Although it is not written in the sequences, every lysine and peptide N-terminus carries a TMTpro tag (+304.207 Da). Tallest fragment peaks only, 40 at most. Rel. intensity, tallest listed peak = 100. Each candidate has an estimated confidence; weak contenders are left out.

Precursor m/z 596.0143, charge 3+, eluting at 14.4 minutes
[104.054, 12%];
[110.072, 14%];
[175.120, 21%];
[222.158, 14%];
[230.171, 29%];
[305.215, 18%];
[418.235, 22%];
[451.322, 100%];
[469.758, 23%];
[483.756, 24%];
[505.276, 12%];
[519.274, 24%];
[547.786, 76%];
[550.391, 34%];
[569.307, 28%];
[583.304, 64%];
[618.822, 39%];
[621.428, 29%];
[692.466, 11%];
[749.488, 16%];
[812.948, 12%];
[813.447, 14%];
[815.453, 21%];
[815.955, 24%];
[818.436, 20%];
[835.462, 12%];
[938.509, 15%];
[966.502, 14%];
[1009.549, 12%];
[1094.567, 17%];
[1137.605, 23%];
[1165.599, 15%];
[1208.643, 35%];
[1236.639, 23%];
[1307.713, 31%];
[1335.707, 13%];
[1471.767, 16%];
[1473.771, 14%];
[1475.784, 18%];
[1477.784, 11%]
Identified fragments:
104.054 Imm-M
305.215 tag ion
418.235 b5++
451.322 y1
483.756 b6++
519.274 b7++
547.786 b8++
550.391 y2
583.304 b9++
618.822 b10++
621.428 y3
692.466 y4
749.488 y5
818.436 b5-NH3
835.462 b5
938.509 a6
966.502 b6
1094.567 b8
1137.605 a9
1165.599 b9
1208.643 a10
1236.639 b10
1307.713 a11
1335.707 b11
Best candidate: RGSETMAGAAVK 0.99
Modifications: only the fixed ones; Formula: C63[13C]14H134N18[15N]4O23S; Precursor error: +8.2 ppm; Share of listed intensity explained: 71%; Bond coverage: 7 of 11; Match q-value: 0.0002; From protein: NAD(P)H-hydrate epimerase (Naxe, Q8K4Z3); Species: Mus musculus; Precursor neutral mass: 1785.021 Da; Residues whose order the peaks leave open: R1-T5

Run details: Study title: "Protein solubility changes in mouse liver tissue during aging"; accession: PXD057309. Species: Mus musculus. Sample details: run type: fraction series; material: liver; fraction: 40. Enzyme: trypsin. MS instrument: Orbitrap Exploris 480 | fragmentation: HCD.